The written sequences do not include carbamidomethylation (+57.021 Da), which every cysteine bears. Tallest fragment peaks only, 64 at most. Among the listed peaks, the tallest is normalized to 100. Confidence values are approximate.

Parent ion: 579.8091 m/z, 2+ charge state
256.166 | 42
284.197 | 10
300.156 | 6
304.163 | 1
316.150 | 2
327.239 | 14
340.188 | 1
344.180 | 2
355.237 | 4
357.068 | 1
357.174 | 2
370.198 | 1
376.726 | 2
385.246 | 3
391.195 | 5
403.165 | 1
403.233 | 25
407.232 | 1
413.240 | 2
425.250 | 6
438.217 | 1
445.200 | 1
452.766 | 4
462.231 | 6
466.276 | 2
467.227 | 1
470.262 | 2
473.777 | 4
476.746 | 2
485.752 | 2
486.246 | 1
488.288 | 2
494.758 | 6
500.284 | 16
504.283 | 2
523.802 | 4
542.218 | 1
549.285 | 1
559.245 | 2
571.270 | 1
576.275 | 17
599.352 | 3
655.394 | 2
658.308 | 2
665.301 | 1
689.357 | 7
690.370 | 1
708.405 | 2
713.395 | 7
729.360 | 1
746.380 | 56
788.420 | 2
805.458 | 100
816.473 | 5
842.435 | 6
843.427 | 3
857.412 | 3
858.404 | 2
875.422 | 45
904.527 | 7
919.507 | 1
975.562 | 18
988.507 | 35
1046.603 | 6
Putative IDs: {"AVLEGLNASER": "high"}
Modifications: none
Theoretical neutral mass: 1157.6041 Da
Precursor error: -0.3 ppm
Matched intensity: 41%
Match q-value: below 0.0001
Source protein: Restriction/modification enzyme (MXAN_1808, Q1DBB9)
Neutral mass: 1157.604 Da
Fragment ions:
  284.197 b3
  300.156 internal LEG
  304.163 y2
  385.246 a4
  391.195 y3
  413.240 b4
  438.217 y8++
  462.231 y4
  470.262 b5
  485.752 y9-H2O++
  486.246 y9-NH3++
  494.758 y9++
  559.245 y5-NH3
  576.275 y5
  689.357 y6
  729.360 y7-NH3
  746.380 y7
  857.412 y8-H2O
  858.404 y8-NH3
  875.422 y8
  988.507 y9
Likely interfering peptide: IAAVPEIYKR (2+), giving b3 256.166, b4 355.237, y3 466.276, y5 708.405, y6 805.458, y7 904.527, y8 975.562, y9 1046.603

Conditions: Sampled organism(s): Myxococcus xanthus DK 1622. The sample: strain: DK1622 background; material: cells. Digestion was done with trypsin. Fragment spectra were generated by HCD and measured on Orbitrap Exploris 480.